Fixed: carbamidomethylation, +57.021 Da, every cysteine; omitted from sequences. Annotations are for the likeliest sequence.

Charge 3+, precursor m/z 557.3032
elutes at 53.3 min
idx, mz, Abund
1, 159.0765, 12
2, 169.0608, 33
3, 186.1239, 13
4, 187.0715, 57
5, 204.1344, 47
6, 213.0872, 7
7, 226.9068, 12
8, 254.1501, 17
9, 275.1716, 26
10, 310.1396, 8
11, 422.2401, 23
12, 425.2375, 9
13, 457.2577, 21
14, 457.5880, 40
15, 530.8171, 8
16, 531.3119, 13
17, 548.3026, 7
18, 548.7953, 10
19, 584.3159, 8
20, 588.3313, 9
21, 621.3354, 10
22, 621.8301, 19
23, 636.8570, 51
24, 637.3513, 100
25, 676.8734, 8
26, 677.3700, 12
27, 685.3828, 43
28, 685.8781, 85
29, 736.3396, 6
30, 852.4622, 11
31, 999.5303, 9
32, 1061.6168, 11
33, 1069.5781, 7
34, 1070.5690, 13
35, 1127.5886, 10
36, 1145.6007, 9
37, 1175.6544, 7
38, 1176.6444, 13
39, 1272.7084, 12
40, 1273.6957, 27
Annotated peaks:
a2: 159.0765
b2-H2O: 169.0608
y2-H2O: 186.1239
b2: 187.0715
y2: 204.1344
int. PD: 213.0872
y3: 275.1716
int. PPD: 310.1396
y4: 422.2401
y12+++: 457.5880
y9++: 531.3119
y11++: 637.3513
y12-H2O++: 676.8734
y12-NH3++: 677.3700
y12++: 685.8781
y9: 1061.6168
y10: 1176.6444
y11: 1273.6957
Ranked matches:
- EGIPPDQ(+0.98)QRLIFAGK 0.55
- EGIPPDQQ(+0.98)RLIFAGK 0.40

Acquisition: Protease: trypsin. Instrument used: Orbitrap Exploris 480. Fragmentation used: HCD.